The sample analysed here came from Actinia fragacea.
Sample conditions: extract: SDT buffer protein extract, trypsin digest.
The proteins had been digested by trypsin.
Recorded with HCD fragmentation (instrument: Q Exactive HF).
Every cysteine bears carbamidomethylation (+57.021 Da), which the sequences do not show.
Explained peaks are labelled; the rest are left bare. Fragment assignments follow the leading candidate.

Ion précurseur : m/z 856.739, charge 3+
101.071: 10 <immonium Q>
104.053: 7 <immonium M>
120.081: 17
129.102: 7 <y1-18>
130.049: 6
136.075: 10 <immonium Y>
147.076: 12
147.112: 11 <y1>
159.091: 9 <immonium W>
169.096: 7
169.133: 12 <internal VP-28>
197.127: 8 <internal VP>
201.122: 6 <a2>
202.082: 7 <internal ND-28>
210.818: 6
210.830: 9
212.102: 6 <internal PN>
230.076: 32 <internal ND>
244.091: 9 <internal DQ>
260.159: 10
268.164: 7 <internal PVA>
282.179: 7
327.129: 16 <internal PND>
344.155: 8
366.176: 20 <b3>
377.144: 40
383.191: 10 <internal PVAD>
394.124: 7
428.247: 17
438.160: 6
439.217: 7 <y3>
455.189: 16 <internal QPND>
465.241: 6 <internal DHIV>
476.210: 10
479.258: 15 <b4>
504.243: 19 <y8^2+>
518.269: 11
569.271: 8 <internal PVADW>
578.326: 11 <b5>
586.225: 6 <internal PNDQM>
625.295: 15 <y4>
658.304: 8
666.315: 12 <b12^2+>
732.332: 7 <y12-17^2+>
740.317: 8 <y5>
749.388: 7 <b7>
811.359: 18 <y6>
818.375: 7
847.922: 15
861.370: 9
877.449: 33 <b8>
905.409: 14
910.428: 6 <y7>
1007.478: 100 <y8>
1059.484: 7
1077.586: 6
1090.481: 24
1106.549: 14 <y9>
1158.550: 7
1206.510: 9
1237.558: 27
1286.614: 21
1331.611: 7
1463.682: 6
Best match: IDHIVGNQPNDQMVPVADWYEK [confident]
Molecular formula: C114H170N30O36S; Calculated mass: 2567.2115 Da; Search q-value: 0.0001; From protein: 4-hydroxyphenylpyruvate dioxygenase (LOC116288807, A0A6P8H8F0); Order not shown by the fragments: I1-H3, G6-N7, P9-Q12, Y20-E21